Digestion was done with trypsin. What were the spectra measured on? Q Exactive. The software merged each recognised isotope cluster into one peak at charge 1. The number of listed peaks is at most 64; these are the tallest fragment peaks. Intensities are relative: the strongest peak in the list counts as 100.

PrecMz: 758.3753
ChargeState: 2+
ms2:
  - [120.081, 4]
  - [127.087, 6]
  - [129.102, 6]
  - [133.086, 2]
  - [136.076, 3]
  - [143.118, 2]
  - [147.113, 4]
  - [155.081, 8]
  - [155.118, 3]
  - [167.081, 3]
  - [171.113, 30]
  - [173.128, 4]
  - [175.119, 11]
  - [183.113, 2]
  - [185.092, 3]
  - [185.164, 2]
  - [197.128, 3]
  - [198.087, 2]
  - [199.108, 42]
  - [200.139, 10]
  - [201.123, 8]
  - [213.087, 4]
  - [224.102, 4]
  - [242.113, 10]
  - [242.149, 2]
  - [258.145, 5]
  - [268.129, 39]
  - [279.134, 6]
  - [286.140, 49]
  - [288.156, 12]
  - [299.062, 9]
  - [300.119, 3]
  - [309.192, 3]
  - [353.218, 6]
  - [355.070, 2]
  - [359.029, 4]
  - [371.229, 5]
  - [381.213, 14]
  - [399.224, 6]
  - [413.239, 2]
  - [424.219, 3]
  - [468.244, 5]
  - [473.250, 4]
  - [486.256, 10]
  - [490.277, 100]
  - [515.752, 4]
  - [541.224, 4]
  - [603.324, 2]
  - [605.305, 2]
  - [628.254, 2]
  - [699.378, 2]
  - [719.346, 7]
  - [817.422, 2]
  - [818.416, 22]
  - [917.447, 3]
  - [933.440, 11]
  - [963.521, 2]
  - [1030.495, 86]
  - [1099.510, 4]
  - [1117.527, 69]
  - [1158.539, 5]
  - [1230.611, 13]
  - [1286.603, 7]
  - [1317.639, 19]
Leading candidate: [Delta:H(2)C(2)]-TASISPDVNDPAFR
Match confidence: fair, 80%
Explained peaks: 120.081 = imm. F, 167.081 = int. SP-H2O, 171.113 = a2, 173.128 = int. SI-CO, 175.119 = y1, 183.113 = int. SI-H2O, 185.092 = int. SP, 199.108 = b2, 201.123 = int. SI, 213.087 = int. PD, 258.145 = a3, 268.129 = b3-H2O, 286.140 = b3, 288.156 = int. SIS, 300.119 = int. SPD, 371.229 = a4, 381.213 = b4-H2O, 399.224 = b4, 468.244 = b5-H2O, 473.250 = y4-NH3, 486.256 = b5, 490.277 = y4, 515.752 = y9^2+, 541.224 = int. PDVND, 605.305 = y5, 719.346 = y6, 818.416 = y7, 933.440 = y8, 1030.495 = y9, 1099.510 = y10-H2O, 1117.527 = y10, 1230.611 = y11, 1317.639 = y12